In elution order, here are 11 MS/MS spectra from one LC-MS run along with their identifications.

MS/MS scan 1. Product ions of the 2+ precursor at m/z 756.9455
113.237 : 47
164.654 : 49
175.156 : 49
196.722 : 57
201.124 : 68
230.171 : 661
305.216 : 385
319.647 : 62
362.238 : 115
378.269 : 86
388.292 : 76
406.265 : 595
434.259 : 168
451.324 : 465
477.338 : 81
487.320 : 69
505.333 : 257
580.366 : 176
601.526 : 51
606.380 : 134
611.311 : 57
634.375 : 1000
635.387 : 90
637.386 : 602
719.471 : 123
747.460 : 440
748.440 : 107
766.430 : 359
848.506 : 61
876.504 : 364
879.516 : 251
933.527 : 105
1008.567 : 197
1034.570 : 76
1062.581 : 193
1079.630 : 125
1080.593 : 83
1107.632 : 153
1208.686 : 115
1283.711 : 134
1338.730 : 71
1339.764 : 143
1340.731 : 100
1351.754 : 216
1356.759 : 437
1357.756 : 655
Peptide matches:
1. [TMTpro]-TVEIEGEK[TMTpro]	very high, 99%
PTMs: a TMTpro tag on the N-terminus and a TMTpro tag on K8
Molecular formula: C54[13C]14H115N11[15N]4O22
Theoretical neutral mass: 1511.8692 Da
Explained intensity: 63%
Neutral mass: 1511.876 Da
Fragment annotation:
305.216: cleaved tag
378.269: a1
406.265: b1
451.324: y1
477.338: a2
487.320: b2-H2O
505.333: b2
580.366: y2
606.380: a3
634.375: b3
637.386: y3
719.471: a4
747.460: b4
748.440: prec-NH3^2+
766.430: y4
848.506: a5
876.504: b5
879.516: y5
933.527: b6
1008.567: y6
1034.570: a7
1062.581: b7
1107.632: y7

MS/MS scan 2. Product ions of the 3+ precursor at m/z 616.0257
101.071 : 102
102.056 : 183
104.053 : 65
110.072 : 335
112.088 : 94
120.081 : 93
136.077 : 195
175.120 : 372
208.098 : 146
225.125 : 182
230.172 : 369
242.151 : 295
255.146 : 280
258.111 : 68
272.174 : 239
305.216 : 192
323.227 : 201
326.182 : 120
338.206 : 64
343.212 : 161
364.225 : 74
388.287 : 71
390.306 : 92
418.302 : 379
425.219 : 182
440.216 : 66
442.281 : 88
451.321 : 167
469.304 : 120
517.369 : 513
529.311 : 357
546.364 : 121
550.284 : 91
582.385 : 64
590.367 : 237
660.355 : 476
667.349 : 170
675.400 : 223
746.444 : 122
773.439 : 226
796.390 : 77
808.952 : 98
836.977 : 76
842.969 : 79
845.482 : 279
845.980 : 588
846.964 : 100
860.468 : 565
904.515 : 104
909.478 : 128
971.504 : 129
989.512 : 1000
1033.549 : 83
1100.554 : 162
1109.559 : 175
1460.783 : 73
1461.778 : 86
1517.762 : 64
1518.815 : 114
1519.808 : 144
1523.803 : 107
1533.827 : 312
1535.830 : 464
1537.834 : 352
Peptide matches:
1. [TMTpro]-K[TMTpro]AEIELEYSR	high, 90%
PTMs: a TMTpro tag on the N-terminus and a TMTpro tag on K1
Molecular formula: C70[13C]14H138N16[15N]4O25
Theoretical neutral mass: 1845.0493 Da
Explained intensity: 16%
Neutral mass: 1845.055 Da
Fragment annotation:
102.056: E immonium
112.088: R-NH3 immonium
136.077: Y immonium
175.120: y1
305.216: cleaved tag
425.219: y3
469.304: b3^2+
590.367: b5^2+
667.349: y5
796.390: y6
909.478: y7
1109.559: y9

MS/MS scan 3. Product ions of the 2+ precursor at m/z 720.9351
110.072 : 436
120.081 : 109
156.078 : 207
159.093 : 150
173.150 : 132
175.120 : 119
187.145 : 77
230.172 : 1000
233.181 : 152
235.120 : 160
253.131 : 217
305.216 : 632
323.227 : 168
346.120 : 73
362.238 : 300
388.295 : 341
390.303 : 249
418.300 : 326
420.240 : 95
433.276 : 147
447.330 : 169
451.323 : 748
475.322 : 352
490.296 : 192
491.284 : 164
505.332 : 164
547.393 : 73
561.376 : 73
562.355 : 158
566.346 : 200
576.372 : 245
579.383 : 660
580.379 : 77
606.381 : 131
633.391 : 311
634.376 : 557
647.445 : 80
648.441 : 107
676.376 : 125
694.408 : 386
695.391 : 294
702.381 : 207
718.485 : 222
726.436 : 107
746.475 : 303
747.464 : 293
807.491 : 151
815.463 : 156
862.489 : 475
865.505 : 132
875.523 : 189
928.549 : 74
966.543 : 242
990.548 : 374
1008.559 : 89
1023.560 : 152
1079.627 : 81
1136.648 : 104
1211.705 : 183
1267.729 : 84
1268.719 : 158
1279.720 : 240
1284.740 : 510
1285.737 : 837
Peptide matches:
1. [TMTpro]-GITGIEDK[TMTpro]	very high, 99%
PTMs: a TMTpro tag on the N-terminus and a TMTpro tag on K8
Molecular formula: C51[13C]14H111N11[15N]4O20
Theoretical neutral mass: 1439.8481 Da
Explained intensity: 30%
Neutral mass: 1439.856 Da
Fragment annotation:
305.216: cleaved tag
362.238: b1
447.330: a2
451.323: y1
475.322: b2
566.346: y2
576.372: b3
633.391: b4
695.391: y3
718.485: a5
746.475: b5
865.505: y5
875.523: b6
966.543: y6
990.548: b7
1079.627: y7

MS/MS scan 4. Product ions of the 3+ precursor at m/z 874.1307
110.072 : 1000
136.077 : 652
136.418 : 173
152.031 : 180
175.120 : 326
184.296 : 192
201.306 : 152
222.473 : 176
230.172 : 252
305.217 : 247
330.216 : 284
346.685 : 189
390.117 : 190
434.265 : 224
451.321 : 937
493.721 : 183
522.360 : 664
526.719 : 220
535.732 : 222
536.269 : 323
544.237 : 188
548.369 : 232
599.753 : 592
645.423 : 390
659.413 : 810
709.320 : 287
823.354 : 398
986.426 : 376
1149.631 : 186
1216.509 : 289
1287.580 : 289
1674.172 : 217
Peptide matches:
1. [TMTpro]-EC[Carbamidomethyl]DNYTEAAYTLLLHAK[TMTpro]	very high, 99%
PTMs: a TMTpro tag on the N-terminus, carbamidomethylation on C2 and a TMTpro tag on K17
Molecular formula: C104[13C]14H184N24[15N]4O36S
Theoretical neutral mass: 2619.3500 Da
Explained intensity: 58%
Neutral mass: 2619.370 Da
Fragment annotation:
110.072: H immonium
136.077: Y immonium
305.217: cleaved tag
330.216: y3^2+
434.265: b1
451.321: y1
522.360: y2
659.413: y3
709.320: b3
823.354: b4
986.426: b5
1216.509: b7
1287.580: b8

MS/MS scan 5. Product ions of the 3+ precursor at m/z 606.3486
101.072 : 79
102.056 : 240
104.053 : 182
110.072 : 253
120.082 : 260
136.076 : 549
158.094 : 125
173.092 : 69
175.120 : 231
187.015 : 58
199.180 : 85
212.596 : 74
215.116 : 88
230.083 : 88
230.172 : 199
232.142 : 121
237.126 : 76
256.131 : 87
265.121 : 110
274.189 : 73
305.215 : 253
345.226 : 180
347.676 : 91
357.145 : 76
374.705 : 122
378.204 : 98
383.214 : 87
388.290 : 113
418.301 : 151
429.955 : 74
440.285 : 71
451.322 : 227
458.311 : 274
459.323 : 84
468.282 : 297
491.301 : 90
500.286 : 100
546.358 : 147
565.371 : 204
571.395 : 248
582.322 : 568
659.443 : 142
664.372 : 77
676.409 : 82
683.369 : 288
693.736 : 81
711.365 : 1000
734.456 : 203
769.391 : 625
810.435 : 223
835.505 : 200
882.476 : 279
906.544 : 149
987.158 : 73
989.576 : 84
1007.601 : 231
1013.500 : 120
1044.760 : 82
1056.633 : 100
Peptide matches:
1. [TMTpro]-YNEVTATYLLLGR	high, 90%
PTMs: a TMTpro tag on the N-terminus
Molecular formula: C77[13C]7H134N18[15N]2O24
Theoretical neutral mass: 1816.0055 Da
Explained intensity: 56%
Neutral mass: 1816.024 Da
Fragment annotation:
102.056: E immonium
136.076: Y immonium
158.094: y1-NH3
173.092: internal TA
175.120: y1
215.116: y2-NH3
232.142: y2
237.126: internal TY-CO
265.121: internal TY
305.215: cleaved tag
345.226: y3
378.204: internal TYL
440.285: a1
458.311: y4
468.282: b1
571.395: y5
582.322: b2
683.369: a3
711.365: b3
734.456: y6
810.435: b4
835.505: y7
906.544: y8
989.576: y9-H2O
1007.601: y9

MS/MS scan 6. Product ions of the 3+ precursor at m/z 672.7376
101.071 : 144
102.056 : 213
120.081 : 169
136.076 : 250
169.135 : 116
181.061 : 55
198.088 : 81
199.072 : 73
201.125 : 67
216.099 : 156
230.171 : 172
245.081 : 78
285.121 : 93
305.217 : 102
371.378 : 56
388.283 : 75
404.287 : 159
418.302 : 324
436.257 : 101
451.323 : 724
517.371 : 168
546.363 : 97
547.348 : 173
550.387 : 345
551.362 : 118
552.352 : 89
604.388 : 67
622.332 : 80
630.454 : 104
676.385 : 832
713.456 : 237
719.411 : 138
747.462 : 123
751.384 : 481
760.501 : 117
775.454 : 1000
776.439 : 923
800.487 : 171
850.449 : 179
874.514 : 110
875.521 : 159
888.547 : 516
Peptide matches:
1. [TMTpro]-IEEVLLSQSYVK[TMTpro]	very high, 99%
PTMs: a TMTpro tag on the N-terminus and a TMTpro tag on K12
Molecular formula: C80[13C]14H156N16[15N]4O27
Theoretical neutral mass: 2015.1800 Da
Explained intensity: 58%
Neutral mass: 2015.191 Da
Fragment annotation:
101.071: Q immonium
102.056: E immonium
136.076: Y immonium
198.088: internal SQ-H2O
201.125: internal LS
216.099: internal SQ
305.217: cleaved tag
418.302: b1
451.323: y1
547.348: b2
550.387: y2
676.385: b3
713.456: y3
747.462: a4
775.454: b4
800.487: y4
888.547: b5

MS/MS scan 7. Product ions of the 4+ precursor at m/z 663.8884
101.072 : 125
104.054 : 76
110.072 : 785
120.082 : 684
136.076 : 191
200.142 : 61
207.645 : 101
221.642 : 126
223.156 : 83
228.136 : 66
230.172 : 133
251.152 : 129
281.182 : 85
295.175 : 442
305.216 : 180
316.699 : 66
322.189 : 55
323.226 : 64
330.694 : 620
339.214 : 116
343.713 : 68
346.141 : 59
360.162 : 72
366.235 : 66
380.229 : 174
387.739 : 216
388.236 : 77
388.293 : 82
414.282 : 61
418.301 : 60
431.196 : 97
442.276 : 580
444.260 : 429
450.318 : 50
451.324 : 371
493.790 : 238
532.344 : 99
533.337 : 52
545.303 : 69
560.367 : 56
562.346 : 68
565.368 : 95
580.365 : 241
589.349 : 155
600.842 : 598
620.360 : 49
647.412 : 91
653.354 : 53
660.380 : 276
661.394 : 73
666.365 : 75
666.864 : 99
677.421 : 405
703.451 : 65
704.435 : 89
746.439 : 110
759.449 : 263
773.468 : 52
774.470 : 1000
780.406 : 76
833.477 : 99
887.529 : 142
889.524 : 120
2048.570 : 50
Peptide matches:
1. [TMTpro]-HFAVQVVDMLALHLPPEK[TMTpro]	very high, 99%
PTMs: a TMTpro tag on the N-terminus and a TMTpro tag on K18
Molecular formula: C111[13C]14H200N26[15N]4O30S
Theoretical neutral mass: 2651.5118 Da
Explained intensity: 77%
Neutral mass: 2651.524 Da
Fragment annotation:
101.072: Q immonium
104.054: M immonium
110.072: H immonium
120.082: F immonium
200.142: internal VQ-CO
221.642: b1^2+
223.156: internal LH-CO
228.136: internal VQ
251.152: internal LH
295.175: b2^2+
305.216: cleaved tag
322.189: internal ALH
330.694: b3^2+
339.214: y3^2+
360.162: internal DML
380.229: b4^2+
387.739: y4^2+
414.282: a1
431.196: internal DMLA
442.276: b1
444.260: b5^2+
451.324: y1
493.790: b6^2+
580.365: y2
589.349: b2
600.842: b8^2+
660.380: b3
666.365: b9^2+
666.864: b9^2+ isotope
677.421: y3
759.449: b4
774.470: y4

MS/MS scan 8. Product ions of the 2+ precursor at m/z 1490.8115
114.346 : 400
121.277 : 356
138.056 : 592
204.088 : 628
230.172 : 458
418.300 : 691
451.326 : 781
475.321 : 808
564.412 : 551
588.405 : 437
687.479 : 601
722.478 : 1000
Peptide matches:
1. [TMTpro]-IGIVGGC[Carbamidomethyl]QEYTGAPYFAGISALK[TMTpro]	high, 90%
PTMs: a TMTpro tag on the N-terminus, carbamidomethylation on C7 and a TMTpro tag on K23
Molecular formula: C124[13C]14H216N28[15N]4O38S
Theoretical neutral mass: 2979.6025 Da
Explained intensity: 67%
Neutral mass: 2979.608 Da
Fragment annotation:
418.300: b1
451.326: y1
475.321: b2
564.412: y2
588.405: b3
687.479: b4
722.478: y4

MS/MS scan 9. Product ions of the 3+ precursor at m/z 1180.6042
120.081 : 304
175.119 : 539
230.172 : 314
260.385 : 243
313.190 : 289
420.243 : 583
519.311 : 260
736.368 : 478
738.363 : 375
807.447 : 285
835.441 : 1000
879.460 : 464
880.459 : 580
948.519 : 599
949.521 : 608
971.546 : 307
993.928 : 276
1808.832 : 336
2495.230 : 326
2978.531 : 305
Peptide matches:
1. [TMTpro]-DVC[Carbamidomethyl]GVLFQYPDTEGK[TMTpro]VEDFTELVDR	high, 90%
PTMs: a TMTpro tag on the N-terminus, carbamidomethylation on C3 and a TMTpro tag on K15
Molecular formula: C145[13C]14H245N33[15N]4O51S
Theoretical neutral mass: 3538.7787 Da
Explained intensity: 57%
Neutral mass: 3538.791 Da
Fragment annotation:
120.081: F immonium
175.119: y1
420.243: b1
519.311: b2
736.368: b4
835.441: b5
879.460: y7
948.519: b6
949.521: b6 isotope

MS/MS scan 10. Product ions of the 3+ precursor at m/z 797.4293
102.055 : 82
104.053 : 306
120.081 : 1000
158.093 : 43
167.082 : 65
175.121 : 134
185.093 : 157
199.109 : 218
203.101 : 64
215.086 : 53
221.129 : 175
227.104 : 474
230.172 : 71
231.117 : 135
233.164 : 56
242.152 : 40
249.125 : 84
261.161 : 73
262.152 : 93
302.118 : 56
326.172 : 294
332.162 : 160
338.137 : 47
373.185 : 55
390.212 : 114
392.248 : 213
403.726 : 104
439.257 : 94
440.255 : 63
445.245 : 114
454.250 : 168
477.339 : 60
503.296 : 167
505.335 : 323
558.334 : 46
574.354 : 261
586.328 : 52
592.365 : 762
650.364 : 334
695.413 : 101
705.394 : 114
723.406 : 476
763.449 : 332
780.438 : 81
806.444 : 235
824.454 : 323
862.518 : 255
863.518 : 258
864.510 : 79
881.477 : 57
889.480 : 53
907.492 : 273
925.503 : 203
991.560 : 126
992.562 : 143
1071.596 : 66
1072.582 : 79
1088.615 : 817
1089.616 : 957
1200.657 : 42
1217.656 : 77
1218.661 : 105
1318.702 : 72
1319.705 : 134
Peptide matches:
1. [TMTpro]-SISMTTFTEPEVLFLQSR	very high, 99%
PTMs: a TMTpro tag on the N-terminus
Molecular formula: C101[13C]7H173N23[15N]2O33S
Theoretical neutral mass: 2389.2524 Da
Explained intensity: 85%
Neutral mass: 2389.266 Da
Fragment annotation:
102.055: E immonium
104.053: M immonium
120.081: F immonium
158.093: y1-NH3
175.121: y1
199.109: internal EP-CO
221.129: internal TF-CO
227.104: internal EP
233.164: internal LF-CO
242.152: internal LQ
249.125: internal TF
261.161: internal LF
262.152: y2
326.172: internal PEV
373.185: y3-NH3
390.212: y3
392.248: b1
439.257: internal PEVL
477.339: a2
503.296: y4
505.335: b2
574.354: b3-H2O
586.328: internal PEVLF
592.365: b3
650.364: y5
695.413: a4
705.394: b4-H2O
723.406: b4
763.449: y6
806.444: b5-H2O
824.454: b5
862.518: y7
863.518: y7 isotope
907.492: b6-H2O
925.503: b6
991.560: y8
992.562: y8 isotope
1071.596: y9-NH3
1088.615: y9
1089.616: y9 isotope
1217.656: y10
1218.661: y10 isotope
1318.702: y11

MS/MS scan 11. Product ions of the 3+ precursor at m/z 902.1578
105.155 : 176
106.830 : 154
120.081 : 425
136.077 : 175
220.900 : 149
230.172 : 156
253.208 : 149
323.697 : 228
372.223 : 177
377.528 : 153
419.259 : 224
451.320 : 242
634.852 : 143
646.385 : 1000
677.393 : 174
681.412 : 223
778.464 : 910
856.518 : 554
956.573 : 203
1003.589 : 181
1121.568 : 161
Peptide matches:
1. [TMTpro]-NLNPIFNESFAFDIPTEK[TMTpro]	high, 90%
PTMs: a TMTpro tag on the N-terminus and a TMTpro tag on K18
Molecular formula: C113[13C]14H192N24[15N]4O36
Theoretical neutral mass: 2703.4405 Da
Explained intensity: 63%
Neutral mass: 2703.452 Da
Fragment annotation:
120.081: F immonium
419.259: b1
451.320: y1
646.385: b3
681.412: y3
778.464: y4
856.518: b5
1003.589: b6

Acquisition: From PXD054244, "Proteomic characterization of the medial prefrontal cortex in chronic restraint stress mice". Organism(s): Mus musculus. Recorded for this sample: material: medial prefrontal cortex. Protease for the digest: trypsin. Data were collected on Orbitrap Fusion Lumos.